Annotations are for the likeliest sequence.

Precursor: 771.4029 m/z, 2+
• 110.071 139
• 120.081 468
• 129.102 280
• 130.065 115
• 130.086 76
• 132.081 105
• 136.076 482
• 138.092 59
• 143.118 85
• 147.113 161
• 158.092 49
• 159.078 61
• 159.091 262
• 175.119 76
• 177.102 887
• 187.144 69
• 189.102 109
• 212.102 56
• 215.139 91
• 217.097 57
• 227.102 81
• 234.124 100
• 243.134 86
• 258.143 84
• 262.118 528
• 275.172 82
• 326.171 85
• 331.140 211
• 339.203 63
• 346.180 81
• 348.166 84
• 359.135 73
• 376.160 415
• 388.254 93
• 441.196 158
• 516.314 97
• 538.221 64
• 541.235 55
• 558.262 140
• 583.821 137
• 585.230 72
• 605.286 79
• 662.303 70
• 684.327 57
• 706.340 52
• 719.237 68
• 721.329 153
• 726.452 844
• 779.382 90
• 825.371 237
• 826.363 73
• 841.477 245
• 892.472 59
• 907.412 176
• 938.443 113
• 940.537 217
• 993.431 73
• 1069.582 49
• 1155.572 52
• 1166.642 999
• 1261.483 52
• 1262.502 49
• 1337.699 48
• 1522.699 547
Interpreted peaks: 147.113 [y1 +K], 275.172 [y2 +Q], 388.254 [y3 +I], 516.314 [y4 +Q], 726.452 [y6 +PI], 841.477 [y7 +D], 940.537 [y8 +V], 1069.582 [y9 +E], 1166.642 [y10 +P], 583.821 [y10^2+], 1337.699 [y12 +GN], 262.118 [b2 +[Carbamidomethyl]-FG], 376.160 [b3 +N], 129.102 [y1-18], 130.086 [y1-17], 258.143 [y2-17], 359.135 [b3-17], 585.230 [b5-17], 177.102 [a1], 234.124 [a2], 348.166 [a3], 212.102 [NP internal], 227.102 [PE internal], 326.171 [PEV internal], 339.203 [PIQ internal], 441.196 [PEVD internal], 120.081 [immonium F]
Putative peptide: [Carbamidomethyl]-FGNPEVDPIQIQK
Match probability: 0.80
Other possibilities: another sequence or form (prob. 0.20)

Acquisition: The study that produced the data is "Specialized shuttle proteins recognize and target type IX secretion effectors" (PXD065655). organism=Flavobacterium johnsoniae. The study asks which PorP/SprF-like shuttle proteins recognize Type B C-terminal domains (CTDs) of type IX secretion substrates in Flavobacterium johnsoniae. Strains producing sfGFP fused to various CTDs, or periplasmic sfGFP as a control, were cross-linked and anti-GFP pull-downs were analysed by label-free quantitative proteomics, with three biological replicates each injected three times. Cells cross-linked with DSSO, lysed in DDM, anti-GFP agarose pull-down, short SDS-PAGE stacking, in-gel trypsin digest; nanoLC C18 50 cm, Q Exactive Plus, data-dependent top-10 HCD, label-free quantification. Sample conditions: strain: CJ1827 (streptomycin-resistant derivative of ATCC 17061); material: cell lysate; medium: Casitone Yeast Extract (CYE); extract: anti-GFP co-immunoprecipitation after DSSO cross-linking. Peptides were generated by digestion with trypsin. Measured on Q Exactive Plus. The peak lists were processed by MaxQuant, which moves fragments of known charge to their 1+ m/z.